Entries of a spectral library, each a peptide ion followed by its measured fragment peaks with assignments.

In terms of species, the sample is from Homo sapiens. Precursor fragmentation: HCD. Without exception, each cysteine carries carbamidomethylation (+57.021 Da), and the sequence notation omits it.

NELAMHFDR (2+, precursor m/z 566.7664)
<pre>
776.355[100] = y6
574.276[60] = y4
244.094[59] = b2
175.120[57] = y1
705.317[57] = y5
889.439[56] = y7
357.178[40] = b3
216.099[38] = a2
226.083[35] = b2-H2O
437.217[32] = y3
340.148[25] = int. AMH
472.254[20]
199.073[17]
287.642[14] = y4^2
110.072[14] = Imm-H
199.182[11]
269.108[11] = int. MH
181.062[11]
445.223[10] = y7^2
322.138[9]
285.135[8] = int. HF
353.162[8] = y5^2
786.341[8]
388.681[8] = y6^2
185.057[8]
290.148[8] = y2
339.169[8] = b3-H2O
428.215[7] = b4
1028.467[6]
557.251[6] = y4-NH3
298.140[6]
171.077[6]
157.062[6]
227.067[6] = b2-NH3
715.318[6]
227.176[5]
120.082[5] = Imm-F
312.157[5]
129.103[5]
514.245[5]
</pre>
Match confidence: 99%